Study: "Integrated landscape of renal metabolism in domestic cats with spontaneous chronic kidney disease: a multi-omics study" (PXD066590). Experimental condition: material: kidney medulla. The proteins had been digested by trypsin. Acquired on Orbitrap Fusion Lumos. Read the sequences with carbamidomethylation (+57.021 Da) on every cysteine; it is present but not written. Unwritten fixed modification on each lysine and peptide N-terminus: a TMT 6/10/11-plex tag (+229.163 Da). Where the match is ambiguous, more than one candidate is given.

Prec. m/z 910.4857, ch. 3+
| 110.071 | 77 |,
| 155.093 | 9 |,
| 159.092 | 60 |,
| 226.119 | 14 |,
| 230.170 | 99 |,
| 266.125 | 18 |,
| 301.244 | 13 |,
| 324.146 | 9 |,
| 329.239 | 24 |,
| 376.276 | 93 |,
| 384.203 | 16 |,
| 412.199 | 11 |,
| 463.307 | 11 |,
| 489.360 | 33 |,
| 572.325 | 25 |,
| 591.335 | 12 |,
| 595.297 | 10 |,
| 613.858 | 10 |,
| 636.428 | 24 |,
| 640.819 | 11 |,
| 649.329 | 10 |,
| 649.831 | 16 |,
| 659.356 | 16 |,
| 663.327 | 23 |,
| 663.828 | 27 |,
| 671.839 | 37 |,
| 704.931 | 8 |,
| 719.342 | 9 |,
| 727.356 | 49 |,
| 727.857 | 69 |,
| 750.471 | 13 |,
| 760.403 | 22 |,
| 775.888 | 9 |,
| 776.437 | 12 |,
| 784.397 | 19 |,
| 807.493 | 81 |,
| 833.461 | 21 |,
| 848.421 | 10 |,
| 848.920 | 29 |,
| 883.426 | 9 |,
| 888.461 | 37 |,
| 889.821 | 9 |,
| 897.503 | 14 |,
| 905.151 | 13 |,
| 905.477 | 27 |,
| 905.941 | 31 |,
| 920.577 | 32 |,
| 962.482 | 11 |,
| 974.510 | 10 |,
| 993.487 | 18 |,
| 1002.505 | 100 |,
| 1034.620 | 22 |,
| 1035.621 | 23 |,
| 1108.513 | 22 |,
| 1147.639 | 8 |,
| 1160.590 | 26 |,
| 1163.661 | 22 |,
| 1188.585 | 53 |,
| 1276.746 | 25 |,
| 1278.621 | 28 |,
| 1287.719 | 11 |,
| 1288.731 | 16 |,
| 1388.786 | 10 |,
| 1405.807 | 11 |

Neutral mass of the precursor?
With 1.00728 as the proton mass, (m/z − 1.00728) × 3 = 2728.435 Da.

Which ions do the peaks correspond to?
376.28,y1 +K
489.36,y2 +I
636.43,y3 +F
750.47,y4 +N
807.49,y5 +G
920.58,y6 +I
1034.62,y7 +N
1163.66,y8 +E
1276.75,y9 +L
329.24,b1 +V
572.33,b3 +NE
659.36,b4 +S
760.40,b5 +T
888.46,b6 +Q
1002.51,b7 +N
1188.59,b8 +W
663.33,b9^2+ +H
727.36,b10^2+ +Q
848.42,b12^2+ +LE
301.24,a1
974.51,a7
1160.59,a8
266.13,internal HQ
324.15,internal WH
110.07,immonium H
159.09,immonium W
230.17,intact tag
663.83,b9^2+ 13C
727.86,b10^2+ 13C
1035.62,y7 13C

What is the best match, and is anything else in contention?
1) VNESTQNWHQLENIGNFIK (99%)

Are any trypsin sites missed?
None present.

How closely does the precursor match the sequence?
Expected m/z 910.4852; deviation +0.5 ppm.